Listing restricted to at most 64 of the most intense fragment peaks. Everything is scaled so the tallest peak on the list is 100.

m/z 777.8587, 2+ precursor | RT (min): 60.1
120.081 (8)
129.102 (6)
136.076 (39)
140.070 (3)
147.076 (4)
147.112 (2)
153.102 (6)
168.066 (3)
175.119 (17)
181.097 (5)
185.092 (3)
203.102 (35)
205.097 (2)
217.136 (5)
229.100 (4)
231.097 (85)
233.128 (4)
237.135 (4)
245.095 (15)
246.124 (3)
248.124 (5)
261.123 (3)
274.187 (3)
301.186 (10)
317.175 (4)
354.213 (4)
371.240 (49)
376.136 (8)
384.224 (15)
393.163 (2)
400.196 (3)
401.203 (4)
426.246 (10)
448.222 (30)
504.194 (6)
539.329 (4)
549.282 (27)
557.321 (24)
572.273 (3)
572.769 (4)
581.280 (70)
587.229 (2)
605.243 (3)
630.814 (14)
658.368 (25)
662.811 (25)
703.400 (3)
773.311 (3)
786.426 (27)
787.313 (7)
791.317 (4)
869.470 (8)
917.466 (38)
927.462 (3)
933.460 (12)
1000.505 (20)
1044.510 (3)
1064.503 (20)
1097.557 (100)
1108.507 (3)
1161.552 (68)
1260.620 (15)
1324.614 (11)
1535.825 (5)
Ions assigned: 136.076 imm Y, 175.119 y1, 203.102 a2, 231.097 b2, 233.128 int YP-CO, 245.095 int PM[Oxidation], 261.123 int YP, 274.187 y2, 354.213 y3-NH3, 371.240 y3, 376.136 int PM[Oxidation]M, 504.194 int PM[Oxidation]MQ, 549.282 y9-CH4SO^2+, 557.321 y4, 572.273 y9-H2O^2+, 572.769 y9-NH3^2+, 581.280 y9^2+, 605.243 int PM[Oxidation]MQT, 630.814 y10-CH4SO^2+, 658.368 y5, 662.811 y10^2+, 786.426 y6, 791.317 int PM[Oxidation]MQTW, 917.466 y7, 1000.505 y8-CH4SO, 1064.503 y8, 1097.557 y9-CH4SO, 1161.552 y9, 1260.620 y10-CH4SO, 1324.614 y10
Rank 1: TEYPM[Oxidation]MQTWPVR
Conf.: 0.70
Could also be: TEYPMM[Oxidation]QTWPVR (prob. 0.30)
The fragments leave the site open.

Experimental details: Organism(s): Sordaria macrospora. Experimental condition: strain: R19027 (wild type); genotype: wild type; genome: PRJNA391581; material: mycelium; time: 7 days; medium: BMM liquid medium; method: trypsin digestion, pH 8. Enzyme: trypsin.